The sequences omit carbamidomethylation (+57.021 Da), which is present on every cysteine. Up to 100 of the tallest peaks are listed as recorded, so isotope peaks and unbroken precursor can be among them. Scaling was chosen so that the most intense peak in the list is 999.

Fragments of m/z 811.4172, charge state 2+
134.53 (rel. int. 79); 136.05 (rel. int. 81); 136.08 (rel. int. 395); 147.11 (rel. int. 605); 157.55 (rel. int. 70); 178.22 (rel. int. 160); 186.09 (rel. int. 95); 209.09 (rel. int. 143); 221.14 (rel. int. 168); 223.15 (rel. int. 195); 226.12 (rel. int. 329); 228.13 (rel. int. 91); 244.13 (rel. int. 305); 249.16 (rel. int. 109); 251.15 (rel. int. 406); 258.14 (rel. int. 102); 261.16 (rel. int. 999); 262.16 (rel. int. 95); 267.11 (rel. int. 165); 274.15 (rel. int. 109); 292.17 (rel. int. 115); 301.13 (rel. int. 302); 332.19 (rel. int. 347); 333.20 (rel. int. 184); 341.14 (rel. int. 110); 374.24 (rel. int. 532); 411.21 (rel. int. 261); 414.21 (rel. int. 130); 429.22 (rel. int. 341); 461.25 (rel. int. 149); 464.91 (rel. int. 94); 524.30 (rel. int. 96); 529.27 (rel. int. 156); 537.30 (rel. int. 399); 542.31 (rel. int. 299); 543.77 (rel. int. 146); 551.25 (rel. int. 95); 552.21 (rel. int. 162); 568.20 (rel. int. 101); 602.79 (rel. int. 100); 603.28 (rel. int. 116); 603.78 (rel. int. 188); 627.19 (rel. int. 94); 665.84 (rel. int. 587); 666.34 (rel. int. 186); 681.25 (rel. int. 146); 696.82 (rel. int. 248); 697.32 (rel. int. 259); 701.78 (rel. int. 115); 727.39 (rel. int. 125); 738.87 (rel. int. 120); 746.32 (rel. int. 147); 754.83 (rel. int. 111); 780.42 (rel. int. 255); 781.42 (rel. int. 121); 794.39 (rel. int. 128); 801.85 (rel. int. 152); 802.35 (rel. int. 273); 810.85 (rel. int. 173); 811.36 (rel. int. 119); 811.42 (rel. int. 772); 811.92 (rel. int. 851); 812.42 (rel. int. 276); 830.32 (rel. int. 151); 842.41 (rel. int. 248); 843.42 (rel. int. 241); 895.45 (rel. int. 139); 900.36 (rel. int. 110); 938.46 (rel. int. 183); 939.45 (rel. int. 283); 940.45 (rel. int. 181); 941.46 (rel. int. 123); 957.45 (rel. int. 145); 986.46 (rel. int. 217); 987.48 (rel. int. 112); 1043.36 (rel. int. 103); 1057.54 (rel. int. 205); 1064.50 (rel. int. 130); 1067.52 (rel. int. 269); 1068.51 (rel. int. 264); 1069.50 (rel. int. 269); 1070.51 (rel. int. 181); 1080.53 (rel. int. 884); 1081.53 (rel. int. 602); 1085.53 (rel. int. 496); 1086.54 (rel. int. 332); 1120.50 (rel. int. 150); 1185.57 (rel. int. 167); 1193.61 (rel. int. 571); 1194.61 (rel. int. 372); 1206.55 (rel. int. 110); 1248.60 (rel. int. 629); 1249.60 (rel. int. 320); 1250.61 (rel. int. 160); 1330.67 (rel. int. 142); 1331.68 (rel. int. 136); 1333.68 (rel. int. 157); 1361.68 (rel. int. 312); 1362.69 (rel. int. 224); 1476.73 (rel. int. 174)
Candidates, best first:
  KYHLGQDGSVYLNK: 99%
Modified residues: none
Elemental formula: C73H112N20O22
Calculated mass: 1620.8260 Da
Precursor error: -3.8 ppm
Explained intensity: 68%
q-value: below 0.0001
From protein: RagB/SusD domain protein (Fjoh_4815, A5FAF6)
Position in protein: 230-243
Measured neutral mass: 1620.820 Da
Annotated peaks: 136.08 Imm-Y, 147.11 y1, 186.09 int GQ, 223.15 int HL-CO, 228.13 int LN, 244.13 y2-NH3, 251.15 int HL, 261.16 y2, 262.16 y2 isotope, 274.15 b2-H2O, 292.17 b2, 301.13 int YH, 374.24 y3, 411.21 b3-H2O, 414.21 int YHL, 429.22 b3, 524.30 b4-H2O, 537.30 y4, 542.31 b4, 665.84 y12++, 666.34 y12++ isotope, 727.39 b6, 780.42 y7, 781.42 y7 isotope, 811.42 parent++, 811.92 parent++ isotope, 812.42 parent++ 2nd isotope, 842.41 b7, 843.42 b7 isotope, 895.45 y8, 986.46 b9, 1057.54 a10, 1067.52 b10-H2O, 1068.51 b10-NH3, 1069.50 b10-NH3 isotope, 1070.51 b10-NH3 2nd isotope, 1080.53 y10, 1081.53 y10 isotope, 1085.53 b10, 1086.54 b10 isotope, 1193.61 y11, 1194.61 y11 isotope, 1248.60 b11, 1249.60 b11 isotope, 1250.61 b11 2nd isotope, 1330.67 y12, 1331.68 y12 isotope, 1333.68 a12, 1361.68 b12, 1362.69 b12 isotope

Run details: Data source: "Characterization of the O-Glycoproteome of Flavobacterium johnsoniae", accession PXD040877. Sample from Flavobacterium johnsoniae UW101. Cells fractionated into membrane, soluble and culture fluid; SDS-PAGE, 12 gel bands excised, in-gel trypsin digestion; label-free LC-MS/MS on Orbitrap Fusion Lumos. Sample conditions: strain: UW101; extract: SDS-PAGE gel bands, trypsin digest. Peptides were generated by digestion with trypsin. Tandem mass spectra were obtained on Orbitrap Fusion Lumos.